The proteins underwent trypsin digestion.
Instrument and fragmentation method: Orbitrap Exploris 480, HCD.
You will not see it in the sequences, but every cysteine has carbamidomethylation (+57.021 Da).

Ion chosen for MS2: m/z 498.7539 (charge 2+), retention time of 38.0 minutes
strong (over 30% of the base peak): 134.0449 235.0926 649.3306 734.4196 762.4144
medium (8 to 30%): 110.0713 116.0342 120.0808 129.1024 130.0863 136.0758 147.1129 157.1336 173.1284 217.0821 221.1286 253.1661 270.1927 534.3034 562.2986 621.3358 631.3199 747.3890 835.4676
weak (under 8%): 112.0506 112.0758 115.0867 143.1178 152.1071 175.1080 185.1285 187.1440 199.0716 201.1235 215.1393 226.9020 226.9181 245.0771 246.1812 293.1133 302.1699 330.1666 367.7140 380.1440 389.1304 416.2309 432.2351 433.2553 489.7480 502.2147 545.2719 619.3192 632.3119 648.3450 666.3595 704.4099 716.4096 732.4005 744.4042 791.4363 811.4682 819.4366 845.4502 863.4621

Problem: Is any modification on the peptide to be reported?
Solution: No, none to report.

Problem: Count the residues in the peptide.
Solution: Length: 8 residues.

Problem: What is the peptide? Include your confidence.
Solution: IRYESLTD
Reliability: confident, 99%
Runners-up: none

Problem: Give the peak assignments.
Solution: {"134.0449": "y(1)", "235.0926": "y(2)", "270.1927": "b(2)", "433.2553": "b(3)", "562.2986": "b(4)", "649.3306": "b(5)", "762.4144": "b(6)", "863.4621": "b(7)", "432.2351": "b(7)^2", "116.0342": "y(1)-H2O", "217.0821": "y(2)-H2O", "330.1666": "y(3)-H2O", "253.1661": "b(2)-NH3", "416.2309": "b(3)-NH3", "545.2719": "b(4)-NH3", "631.3199": "b(5)-H2O", "744.4042": "b(6)-H2O", "845.4502": "b(7)-H2O", "534.3034": "a(4)", "621.3358": "a(5)", "734.4196": "a(6)", "835.4676": "a(7)", "489.7480": "precursor-H2O^2", "173.1284": "internal-SL-CO", "187.1440": "internal-LT-CO", "201.1235": "internal-SL", "215.1393": "internal-LT", "293.1133": "internal-YE", "302.1699": "internal-SLT", "380.1440": "internal-YES", "136.0758": "imm. Y"}

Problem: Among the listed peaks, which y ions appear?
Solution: y1 and y2.

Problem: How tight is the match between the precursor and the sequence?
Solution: Expected m/z 498.7535; deviation +0.9 ppm.

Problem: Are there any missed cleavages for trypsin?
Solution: Count: 1. Location: after R2.